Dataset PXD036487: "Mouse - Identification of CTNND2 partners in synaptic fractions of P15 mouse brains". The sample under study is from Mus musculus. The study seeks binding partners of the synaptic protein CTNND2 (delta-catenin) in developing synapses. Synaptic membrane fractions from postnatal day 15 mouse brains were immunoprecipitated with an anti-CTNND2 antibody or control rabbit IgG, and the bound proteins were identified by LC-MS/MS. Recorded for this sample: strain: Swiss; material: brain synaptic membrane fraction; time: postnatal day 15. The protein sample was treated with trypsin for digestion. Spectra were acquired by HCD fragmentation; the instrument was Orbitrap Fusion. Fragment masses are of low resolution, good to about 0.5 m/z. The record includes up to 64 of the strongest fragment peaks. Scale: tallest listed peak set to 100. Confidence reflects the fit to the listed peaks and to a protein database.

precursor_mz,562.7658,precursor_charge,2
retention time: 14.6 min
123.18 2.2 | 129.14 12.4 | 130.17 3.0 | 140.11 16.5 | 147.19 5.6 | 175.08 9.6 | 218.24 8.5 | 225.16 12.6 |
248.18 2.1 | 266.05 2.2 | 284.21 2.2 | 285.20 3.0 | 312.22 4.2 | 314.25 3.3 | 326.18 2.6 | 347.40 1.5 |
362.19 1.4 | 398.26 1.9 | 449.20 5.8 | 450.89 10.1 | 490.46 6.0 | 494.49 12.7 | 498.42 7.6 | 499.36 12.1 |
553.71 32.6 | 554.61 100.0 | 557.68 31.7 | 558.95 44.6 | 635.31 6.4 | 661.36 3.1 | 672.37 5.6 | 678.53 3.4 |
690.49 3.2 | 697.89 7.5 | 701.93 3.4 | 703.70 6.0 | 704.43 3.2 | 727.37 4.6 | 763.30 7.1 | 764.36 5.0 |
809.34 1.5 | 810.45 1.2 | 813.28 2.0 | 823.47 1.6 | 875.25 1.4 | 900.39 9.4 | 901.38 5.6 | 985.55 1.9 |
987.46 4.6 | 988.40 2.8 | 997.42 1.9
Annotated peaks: 175.08: y1; 312.22: y2; 449.20: y3; 635.31: y4; 763.30: y5; 900.39: y6; 450.89: y6++; 987.46: y7; 494.49: y7++; 225.16: b2; 813.28: b6; 553.71: p-H2O++; 554.61: p-NH3++; 901.38: y6 M+1; 988.40: y7 M+1
Best match: HSHQWHHR
ID confidence: almost certain, 99%
PTMs: none; Calculated monoisotopic mass: 1123.5172 Da; Mass error: -0.2 ppm; Share of listed intensity explained: 50%; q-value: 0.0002; Taxon: Mus musculus; Observed mass: 1123.517 Da